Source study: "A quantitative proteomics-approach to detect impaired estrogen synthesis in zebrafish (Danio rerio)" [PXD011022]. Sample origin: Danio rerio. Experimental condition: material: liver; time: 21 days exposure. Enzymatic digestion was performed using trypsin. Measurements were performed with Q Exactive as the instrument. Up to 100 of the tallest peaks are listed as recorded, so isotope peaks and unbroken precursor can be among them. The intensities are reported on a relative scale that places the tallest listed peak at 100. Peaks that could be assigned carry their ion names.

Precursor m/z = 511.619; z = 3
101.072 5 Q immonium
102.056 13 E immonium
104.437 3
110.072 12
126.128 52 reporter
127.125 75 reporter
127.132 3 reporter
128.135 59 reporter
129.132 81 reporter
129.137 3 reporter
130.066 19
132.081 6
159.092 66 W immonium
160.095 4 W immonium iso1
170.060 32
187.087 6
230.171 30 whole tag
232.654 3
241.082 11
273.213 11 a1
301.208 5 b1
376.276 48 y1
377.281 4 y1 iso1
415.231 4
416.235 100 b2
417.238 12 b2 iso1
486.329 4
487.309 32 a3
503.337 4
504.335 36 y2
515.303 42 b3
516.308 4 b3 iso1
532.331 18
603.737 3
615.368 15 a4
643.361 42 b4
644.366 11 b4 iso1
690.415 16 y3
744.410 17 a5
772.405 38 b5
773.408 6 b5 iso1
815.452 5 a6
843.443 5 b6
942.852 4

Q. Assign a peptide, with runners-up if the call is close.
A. [TMT6plex]-ADVQEAWQK[TMT6plex] (confidence 99%)